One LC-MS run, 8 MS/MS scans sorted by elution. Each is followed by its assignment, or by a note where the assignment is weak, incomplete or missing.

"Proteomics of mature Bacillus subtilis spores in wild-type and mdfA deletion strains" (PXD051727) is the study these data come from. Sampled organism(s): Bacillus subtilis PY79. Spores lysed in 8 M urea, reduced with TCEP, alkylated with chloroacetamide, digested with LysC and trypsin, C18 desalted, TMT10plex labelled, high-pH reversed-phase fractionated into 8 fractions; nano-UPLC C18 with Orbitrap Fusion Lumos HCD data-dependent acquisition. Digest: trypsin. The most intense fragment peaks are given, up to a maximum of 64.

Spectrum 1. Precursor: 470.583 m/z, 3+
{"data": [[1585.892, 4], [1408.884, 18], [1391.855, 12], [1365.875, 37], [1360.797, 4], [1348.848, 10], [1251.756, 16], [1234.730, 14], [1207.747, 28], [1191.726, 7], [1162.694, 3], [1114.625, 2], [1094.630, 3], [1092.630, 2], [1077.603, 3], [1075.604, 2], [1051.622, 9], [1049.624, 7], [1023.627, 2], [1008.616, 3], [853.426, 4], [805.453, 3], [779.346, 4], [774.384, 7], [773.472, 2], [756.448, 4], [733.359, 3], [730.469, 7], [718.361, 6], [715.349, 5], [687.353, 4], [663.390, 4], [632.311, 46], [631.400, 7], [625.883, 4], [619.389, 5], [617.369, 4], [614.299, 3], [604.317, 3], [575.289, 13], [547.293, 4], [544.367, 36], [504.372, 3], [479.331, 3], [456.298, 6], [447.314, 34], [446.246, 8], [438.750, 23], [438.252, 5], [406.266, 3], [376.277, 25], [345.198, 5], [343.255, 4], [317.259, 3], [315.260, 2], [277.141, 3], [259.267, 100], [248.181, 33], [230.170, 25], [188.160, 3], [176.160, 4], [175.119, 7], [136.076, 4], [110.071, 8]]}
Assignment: unidentified

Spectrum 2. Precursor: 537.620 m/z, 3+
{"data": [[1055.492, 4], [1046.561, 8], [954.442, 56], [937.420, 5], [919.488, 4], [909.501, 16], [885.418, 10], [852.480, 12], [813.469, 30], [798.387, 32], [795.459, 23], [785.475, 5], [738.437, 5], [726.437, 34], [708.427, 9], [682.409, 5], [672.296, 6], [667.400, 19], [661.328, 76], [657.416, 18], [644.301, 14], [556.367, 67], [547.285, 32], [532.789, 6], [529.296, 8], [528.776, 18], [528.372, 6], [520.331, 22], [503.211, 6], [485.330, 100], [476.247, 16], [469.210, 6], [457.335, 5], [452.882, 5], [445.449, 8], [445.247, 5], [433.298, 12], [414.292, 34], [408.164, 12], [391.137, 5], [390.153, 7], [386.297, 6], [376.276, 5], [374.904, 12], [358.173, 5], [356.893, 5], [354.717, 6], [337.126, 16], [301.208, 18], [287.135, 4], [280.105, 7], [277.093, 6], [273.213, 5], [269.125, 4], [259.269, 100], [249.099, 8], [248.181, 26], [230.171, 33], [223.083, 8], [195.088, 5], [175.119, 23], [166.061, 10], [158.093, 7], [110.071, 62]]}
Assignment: no reliable match

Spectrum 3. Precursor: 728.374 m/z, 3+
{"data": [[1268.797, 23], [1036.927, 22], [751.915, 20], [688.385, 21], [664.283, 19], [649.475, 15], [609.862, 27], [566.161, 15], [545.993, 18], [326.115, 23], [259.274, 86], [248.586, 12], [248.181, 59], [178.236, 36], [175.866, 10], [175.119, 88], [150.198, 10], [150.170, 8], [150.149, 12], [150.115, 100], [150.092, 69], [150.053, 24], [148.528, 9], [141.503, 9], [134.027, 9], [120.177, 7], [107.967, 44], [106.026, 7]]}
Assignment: unassigned

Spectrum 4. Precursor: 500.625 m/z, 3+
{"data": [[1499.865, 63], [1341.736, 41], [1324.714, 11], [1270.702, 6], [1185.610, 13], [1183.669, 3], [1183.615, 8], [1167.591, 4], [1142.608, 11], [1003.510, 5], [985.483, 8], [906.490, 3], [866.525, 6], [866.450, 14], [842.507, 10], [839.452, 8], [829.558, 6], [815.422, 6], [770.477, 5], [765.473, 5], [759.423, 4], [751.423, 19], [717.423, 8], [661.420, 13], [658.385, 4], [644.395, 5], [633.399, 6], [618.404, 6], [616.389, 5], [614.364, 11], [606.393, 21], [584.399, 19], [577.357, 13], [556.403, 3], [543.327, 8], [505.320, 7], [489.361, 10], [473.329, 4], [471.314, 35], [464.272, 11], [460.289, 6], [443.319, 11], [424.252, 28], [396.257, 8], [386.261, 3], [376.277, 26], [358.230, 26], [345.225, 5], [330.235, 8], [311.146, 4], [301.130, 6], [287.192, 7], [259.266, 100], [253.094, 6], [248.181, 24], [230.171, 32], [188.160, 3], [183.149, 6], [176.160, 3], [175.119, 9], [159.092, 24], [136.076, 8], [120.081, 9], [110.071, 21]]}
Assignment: (tmt)-SFLFDREK(tmt)
Match confidence: 0.90
Also possible: nothing close
Mods: a TMT 6/10/11-plex tag on the N-terminus and a TMT 6/10/11-plex tag on K8
Protein match: UPF0354 protein YtpQ (ytpQ, O34496)
Residues whose order the peaks leave open: F4-D5
Fragment assignments: 120.08 Imm-F; 230.17 intact tag; 376.28 y1; 464.27 b2; 505.32 y2; 577.36 b3; 644.40 y3-17; 661.42 y3; 759.42 y4-17; 839.45 b5; 906.49 y5-17; 1183.67 y7; 1499.87 precursor

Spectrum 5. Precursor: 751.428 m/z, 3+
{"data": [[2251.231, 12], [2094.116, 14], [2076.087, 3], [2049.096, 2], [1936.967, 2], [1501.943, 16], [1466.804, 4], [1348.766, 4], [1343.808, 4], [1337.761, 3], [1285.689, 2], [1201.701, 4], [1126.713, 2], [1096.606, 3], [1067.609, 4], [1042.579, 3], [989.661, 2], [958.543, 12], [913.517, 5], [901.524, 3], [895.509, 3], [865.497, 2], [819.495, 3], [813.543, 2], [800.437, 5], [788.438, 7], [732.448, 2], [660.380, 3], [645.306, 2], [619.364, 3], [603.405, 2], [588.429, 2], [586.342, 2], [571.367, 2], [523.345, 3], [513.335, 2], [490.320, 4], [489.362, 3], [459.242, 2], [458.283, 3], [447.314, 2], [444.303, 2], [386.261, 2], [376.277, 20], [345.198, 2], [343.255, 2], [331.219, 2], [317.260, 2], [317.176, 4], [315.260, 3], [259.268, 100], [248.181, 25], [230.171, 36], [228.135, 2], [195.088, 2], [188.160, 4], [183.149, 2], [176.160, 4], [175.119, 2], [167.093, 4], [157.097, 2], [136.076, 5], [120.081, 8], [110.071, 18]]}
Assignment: unidentified

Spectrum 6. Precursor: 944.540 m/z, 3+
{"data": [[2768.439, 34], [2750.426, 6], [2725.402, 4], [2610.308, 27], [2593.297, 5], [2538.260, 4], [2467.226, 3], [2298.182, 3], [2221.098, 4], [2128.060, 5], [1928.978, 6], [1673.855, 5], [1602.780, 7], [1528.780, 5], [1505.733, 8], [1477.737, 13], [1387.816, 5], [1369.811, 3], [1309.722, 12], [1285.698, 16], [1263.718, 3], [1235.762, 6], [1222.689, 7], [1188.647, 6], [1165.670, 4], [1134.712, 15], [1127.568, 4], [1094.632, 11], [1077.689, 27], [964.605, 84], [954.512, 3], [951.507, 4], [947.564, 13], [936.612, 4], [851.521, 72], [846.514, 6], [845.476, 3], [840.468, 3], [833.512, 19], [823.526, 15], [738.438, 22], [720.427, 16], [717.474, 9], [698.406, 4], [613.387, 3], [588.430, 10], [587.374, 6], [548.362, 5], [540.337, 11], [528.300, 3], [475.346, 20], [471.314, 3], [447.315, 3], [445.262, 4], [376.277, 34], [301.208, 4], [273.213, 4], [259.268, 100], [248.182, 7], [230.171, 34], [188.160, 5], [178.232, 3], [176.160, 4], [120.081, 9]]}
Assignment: unidentified

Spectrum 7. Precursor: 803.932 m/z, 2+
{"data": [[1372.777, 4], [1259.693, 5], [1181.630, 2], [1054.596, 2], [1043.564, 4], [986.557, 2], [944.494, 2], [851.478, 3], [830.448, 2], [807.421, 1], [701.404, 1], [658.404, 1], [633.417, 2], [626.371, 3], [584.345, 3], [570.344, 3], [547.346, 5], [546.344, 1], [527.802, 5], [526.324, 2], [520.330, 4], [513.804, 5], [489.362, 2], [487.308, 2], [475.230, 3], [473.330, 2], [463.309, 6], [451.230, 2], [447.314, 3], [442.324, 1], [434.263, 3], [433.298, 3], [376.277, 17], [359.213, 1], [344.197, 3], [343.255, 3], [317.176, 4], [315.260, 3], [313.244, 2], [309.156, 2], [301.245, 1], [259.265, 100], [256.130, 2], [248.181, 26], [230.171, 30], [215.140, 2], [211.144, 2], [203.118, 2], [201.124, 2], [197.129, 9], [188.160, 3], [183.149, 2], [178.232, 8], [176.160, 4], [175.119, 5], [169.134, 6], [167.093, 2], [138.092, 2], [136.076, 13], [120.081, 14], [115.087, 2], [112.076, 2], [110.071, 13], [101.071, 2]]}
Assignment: not identified

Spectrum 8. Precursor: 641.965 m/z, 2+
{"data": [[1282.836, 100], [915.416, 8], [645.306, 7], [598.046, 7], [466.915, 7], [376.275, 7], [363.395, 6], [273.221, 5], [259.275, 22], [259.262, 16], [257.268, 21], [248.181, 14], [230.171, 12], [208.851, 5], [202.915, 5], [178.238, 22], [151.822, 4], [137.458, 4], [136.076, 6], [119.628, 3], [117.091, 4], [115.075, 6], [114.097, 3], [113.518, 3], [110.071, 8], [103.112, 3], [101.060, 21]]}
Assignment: no reliable match